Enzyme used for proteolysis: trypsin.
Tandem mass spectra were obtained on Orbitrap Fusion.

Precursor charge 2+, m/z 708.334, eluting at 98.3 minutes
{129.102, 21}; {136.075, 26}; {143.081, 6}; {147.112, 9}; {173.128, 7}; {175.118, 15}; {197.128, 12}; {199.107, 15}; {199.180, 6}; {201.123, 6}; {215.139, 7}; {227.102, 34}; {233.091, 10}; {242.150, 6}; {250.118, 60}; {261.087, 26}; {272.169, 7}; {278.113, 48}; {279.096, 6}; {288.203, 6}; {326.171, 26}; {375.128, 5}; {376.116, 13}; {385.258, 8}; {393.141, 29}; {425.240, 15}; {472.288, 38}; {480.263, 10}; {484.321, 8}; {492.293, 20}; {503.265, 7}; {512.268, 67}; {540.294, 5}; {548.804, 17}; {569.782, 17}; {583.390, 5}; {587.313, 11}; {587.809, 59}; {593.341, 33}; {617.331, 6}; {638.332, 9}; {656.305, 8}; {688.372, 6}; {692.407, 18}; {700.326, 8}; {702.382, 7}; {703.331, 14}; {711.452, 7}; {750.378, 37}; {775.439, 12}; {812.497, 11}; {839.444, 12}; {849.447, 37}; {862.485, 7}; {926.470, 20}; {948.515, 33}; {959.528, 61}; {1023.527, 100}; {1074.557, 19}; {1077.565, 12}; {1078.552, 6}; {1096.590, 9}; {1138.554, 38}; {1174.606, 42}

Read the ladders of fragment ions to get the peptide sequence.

The uncharged mass of the precursor at m/z 708.334 (2+) is 1414.653 Da.

Reading the y ions from the C-terminus, with water plus a proton (19.018) as the start:
y1 175.118: +156.100 = R
y2 288.203: +113.085 = L/I
y4 492.293: +204.090 = a mass that would fit F + G
y5 593.341: +101.048 = T
y6 692.407: +99.066 = V
y7 839.444: +147.037 = M(+15.99)
y8 926.470: +87.026 = S
y9 1023.527: +97.057 = P
y10 1138.554: +115.027 = D
Interval from the last y ion to the full peptide (MH+): 277.11 = a mass that would fit N + Y

b series (read from the N-terminus; start 1.007, a proton):
b2 278.113: +277.106 = a mass that would fit N + Y
b3 393.141: +115.028 = D

So far the sequence reads {277.106}DPSM(ox)VT{204.090}LR, with masses in place of the unread parts. L is written for L/I.

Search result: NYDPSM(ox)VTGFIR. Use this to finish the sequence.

277.106: NY, 277.106 by calculation
204.090: GF, 204.090 by calculation
The whole peptide comes to 1414.655 Da, against 1414.653 measured.

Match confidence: confident
Matched peaks: 136.075 immonium Y | 173.128 internal VT-CO | 175.118 y1 | 201.123 internal VT | 250.118 a2 | 261.087 b2-NH3 | 278.113 b2 | 279.096 internal YD | 288.203 y2 | 375.128 b3-H2O | 376.116 b3-NH3 | 393.141 b3 | 492.293 y4 | 503.265 y9-H2O++ | 512.268 y9++ | 569.782 y10++ | 593.341 y5 | 692.407 y6 | 775.439 y7-CH4SO | 839.444 y7 | 926.470 y8 | 959.528 y9-CH4SO | 1023.527 y9 | 1074.557 y10-CH4SO | 1138.554 y10
Probable co-eluting peptide: AAVPEVVYDPISR [z=2] - 143.081 b2 | 242.150 b3 | 472.288 y4 | 587.313 y5 | 750.378 y6 | 849.447 y7 | 948.515 y8 | 1174.606 y10